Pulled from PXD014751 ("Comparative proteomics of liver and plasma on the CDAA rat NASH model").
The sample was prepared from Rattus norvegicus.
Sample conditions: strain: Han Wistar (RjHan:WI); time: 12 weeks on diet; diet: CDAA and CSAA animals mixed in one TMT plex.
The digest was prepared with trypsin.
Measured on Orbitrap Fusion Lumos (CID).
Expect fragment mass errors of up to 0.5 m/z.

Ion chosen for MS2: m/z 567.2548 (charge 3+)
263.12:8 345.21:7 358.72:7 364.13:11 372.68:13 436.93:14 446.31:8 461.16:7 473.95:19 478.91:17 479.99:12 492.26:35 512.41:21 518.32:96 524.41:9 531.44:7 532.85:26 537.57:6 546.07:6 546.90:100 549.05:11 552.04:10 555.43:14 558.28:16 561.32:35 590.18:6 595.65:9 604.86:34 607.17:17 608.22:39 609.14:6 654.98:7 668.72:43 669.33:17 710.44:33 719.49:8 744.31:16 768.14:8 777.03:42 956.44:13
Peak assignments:
  263.12 y2
  364.13 y3
  608.22 y5
  956.44 y8
  478.91 y8++
  604.86 y10++
  492.26 b2
  607.17 b3
  744.31 b4
  372.68 b4++
  546.90 b7++
  668.72 b9++
  446.31 b9+++
  719.49 b10++
  777.03 b11++
  518.32 b11+++
  590.18 y5-H2O
  710.44 b10-H2O++
  595.65 b8++ or y10-H2O++
  561.32 p-H2O+++
  609.14 y5 isotope
Sequences that fit:
  [TMT6plex]-FDDHPNHPFTDE [0.99]
PTMs: a TMT 6/10/11-plex tag on the N-terminus | Molecular formula: C73[13C]4H103N18[15N]O25 | Theoretical neutral mass: 1698.7477 Da | Mass error: -3.0 ppm | Intensity explained: 73% | Bond coverage: 7 of 11 | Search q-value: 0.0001 | Protein match: 3-alpha-hydroxysteroid dehydrogenase (Akr1c9, P23457) | Location: 311-322 | Precursor neutral mass: 1698.743 Da | Specificity: one end was not made by the enzyme | Stretches of unproven order: F1-D2, P5-H7, P8-F9